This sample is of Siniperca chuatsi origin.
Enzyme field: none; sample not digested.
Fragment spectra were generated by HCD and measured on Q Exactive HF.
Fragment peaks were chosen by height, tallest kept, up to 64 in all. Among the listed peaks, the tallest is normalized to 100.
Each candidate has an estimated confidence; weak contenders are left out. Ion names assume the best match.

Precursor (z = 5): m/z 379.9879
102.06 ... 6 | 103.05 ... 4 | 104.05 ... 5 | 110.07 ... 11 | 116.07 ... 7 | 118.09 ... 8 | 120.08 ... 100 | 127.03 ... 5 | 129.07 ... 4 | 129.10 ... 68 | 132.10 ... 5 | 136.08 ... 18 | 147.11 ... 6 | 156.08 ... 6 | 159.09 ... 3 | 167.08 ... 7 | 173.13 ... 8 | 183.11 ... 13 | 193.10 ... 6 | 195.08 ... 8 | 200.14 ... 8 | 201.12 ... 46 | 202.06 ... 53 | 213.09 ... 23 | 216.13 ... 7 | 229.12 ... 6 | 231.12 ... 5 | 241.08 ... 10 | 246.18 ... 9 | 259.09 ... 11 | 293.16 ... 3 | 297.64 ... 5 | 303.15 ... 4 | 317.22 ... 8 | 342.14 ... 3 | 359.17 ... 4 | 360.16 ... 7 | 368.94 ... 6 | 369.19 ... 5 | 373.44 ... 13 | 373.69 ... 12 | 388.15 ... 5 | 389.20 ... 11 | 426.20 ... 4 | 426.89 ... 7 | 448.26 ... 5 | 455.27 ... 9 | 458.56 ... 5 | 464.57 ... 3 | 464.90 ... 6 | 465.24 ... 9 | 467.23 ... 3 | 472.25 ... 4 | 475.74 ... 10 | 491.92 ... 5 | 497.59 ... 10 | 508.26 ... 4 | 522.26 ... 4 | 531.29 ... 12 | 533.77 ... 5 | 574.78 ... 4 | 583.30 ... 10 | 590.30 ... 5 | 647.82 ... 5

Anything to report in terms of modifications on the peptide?
No.

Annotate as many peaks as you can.
* 120.08 = imm F
* 259.09 = b2
* 110.07 = imm H
* 389.20 = y10^3
* 583.30 = y10^2
* 241.08 = b2-H2O
* 497.59 = y13^3
* 475.74 = y8^2
* 465.24 = y12^3
* 246.18 = y2
* 317.22 = y3
* 118.09 = y1
* 426.89 = y11^3
* 360.16 = internal FPD
* 102.06 = a1
* 104.05 = imm M
* 388.15 = b3-H2O
* 448.26 = y4
* 467.23 = y8-NH3^2
* 293.16 = y5^2

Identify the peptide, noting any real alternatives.
EEFPDLSKHNNHMAKV
How sure: confident, 99%
Close rivals: -

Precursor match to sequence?
Theory gives m/z 379.9872; the error is then +1.9 ppm.